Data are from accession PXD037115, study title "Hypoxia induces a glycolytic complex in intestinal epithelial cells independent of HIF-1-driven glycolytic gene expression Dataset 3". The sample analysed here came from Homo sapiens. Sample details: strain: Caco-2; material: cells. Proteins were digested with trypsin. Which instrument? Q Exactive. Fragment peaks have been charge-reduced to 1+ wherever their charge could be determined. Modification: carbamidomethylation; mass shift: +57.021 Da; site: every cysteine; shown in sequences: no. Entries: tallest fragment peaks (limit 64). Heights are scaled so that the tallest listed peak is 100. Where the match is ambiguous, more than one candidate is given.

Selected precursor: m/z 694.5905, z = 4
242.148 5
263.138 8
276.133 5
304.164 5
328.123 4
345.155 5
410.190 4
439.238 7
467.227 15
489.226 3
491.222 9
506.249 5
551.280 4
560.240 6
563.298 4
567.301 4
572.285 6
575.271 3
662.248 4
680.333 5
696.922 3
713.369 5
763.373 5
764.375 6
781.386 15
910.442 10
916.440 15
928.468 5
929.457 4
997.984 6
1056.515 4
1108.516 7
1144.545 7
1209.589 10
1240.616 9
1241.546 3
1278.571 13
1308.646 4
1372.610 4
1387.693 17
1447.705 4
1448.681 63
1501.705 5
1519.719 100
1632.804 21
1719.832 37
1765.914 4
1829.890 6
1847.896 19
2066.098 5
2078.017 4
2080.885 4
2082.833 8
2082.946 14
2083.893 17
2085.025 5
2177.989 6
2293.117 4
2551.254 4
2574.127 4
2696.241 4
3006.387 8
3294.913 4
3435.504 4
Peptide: VGFYVNTFQSIAGLEENFHKEMSK (confidence 90%)
Modifications: none
Formula: C126H187N31O38S
Calculated monoisotopic mass: 2774.3374 Da
Precursor error: -1.6 ppm
Matched intensity: 59%
Bonds covered: 11 of 23
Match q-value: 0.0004
Neutral mass: 2774.333 Da
Order not shown by the fragments: V1-F3, V5-N6, G13-L14, E16-K24
Peak identities: {"242.148": "internal-IAG", "263.138": "internal-YV", "276.133": "internal-FQ", "304.164": "b3", "467.227": "b4", "491.222": "internal-NTFQ", "575.271": "y9++", "680.333": "b6", "763.373": "b7-H2O", "781.386": "b7", "910.442": "b8-H2O", "997.984": "y17++", "1056.515": "b9", "1278.571": "y10", "1448.681": "y12", "1501.705": "y13-H2O", "1519.719": "y13", "1632.804": "y14", "1719.832": "y15", "1829.890": "y16-H2O", "1847.896": "y16", "2078.017": "y18-H2O"}